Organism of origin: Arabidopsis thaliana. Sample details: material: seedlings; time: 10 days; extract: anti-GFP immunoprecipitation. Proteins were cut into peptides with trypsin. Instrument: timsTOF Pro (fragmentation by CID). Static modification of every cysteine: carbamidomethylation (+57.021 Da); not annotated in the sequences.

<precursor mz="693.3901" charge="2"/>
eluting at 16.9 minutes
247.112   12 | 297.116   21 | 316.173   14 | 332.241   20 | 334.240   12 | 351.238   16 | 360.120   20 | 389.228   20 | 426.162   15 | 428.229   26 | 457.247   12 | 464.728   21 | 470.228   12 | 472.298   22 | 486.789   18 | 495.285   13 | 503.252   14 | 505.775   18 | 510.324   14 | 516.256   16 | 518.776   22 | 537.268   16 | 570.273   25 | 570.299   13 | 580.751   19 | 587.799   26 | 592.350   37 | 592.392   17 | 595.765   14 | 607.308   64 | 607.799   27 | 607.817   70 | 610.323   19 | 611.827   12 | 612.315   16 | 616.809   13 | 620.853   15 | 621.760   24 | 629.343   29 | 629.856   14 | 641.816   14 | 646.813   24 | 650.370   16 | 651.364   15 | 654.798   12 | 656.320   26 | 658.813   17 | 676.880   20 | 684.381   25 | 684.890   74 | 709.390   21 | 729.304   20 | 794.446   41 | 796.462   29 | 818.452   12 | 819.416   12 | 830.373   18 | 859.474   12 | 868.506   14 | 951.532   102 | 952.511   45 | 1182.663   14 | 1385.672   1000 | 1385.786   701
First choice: KWRPPEPYKGK
Posterior probability: 90%
Matched intensity: 32%
Labelled peaks: 495.285: y4, 518.776: b8-18^2+, 592.350: y5, 611.827: b10-17^2+, 629.343: y10^2+, 684.381: precursor-18^2+, 684.890: precursor-17^2+, 794.446: b6, 818.452: y7, 1182.663: b9, 1385.786: precursor